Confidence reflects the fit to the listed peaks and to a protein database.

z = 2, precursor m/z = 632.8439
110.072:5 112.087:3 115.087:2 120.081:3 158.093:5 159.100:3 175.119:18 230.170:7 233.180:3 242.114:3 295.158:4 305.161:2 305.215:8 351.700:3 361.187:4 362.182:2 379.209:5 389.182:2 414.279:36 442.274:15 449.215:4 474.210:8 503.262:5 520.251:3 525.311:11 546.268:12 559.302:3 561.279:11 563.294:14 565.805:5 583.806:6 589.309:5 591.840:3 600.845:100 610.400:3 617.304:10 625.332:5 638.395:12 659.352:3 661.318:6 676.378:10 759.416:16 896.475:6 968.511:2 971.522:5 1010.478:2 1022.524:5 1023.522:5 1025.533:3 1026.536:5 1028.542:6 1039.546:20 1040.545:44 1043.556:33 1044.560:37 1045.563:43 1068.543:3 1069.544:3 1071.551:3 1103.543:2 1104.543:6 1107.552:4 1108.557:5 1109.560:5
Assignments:
175.119,y1 +R
379.209,y3 +GF
563.294,y5 +PS
676.378,y6 +L
442.274,b1 +[TMTpro]-H
589.309,b2 +M[Oxidation]
158.093,y1-NH3
305.161,y2-NH3
362.182,y3-NH3
449.215,y4-NH3
546.268,y5-NH3
659.352,y6-NH3
759.416,y7-CH4SO
525.311,b2-CH4SO
638.395,b3-CH4SO
414.279,a1
600.845,precursor-CH4SO++
242.114,int(PSG)
389.182,int(PSGF)
110.072,immonium H
112.087,immonium R-NH3
120.081,immonium F
305.215,whole tag
Matches:
1. [TMTpro]-HM[Oxidation]LPSGFR | secure, 99%
Chemical formula: C50[13C]7H90N14[15N]2O14S | Monoisotopic mass: 1263.6719 Da | Explained intensity: 46% | Cleavages seen: 5 of 7 | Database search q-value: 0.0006 | From protein: Large ribosomal subunit protein eL32 (RPL32, P62910) | Taxon: Homo sapiens | Residues the ladder does not order: P4-S5, G6-F7

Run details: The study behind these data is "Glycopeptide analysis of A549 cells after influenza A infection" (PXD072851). The sample: organism: Homo sapiens; influenza A virus; strain: A549; material: cells; fraction: F14. Proteins were cut into peptides with trypsin. The technique used to fragment the peptides was HCD.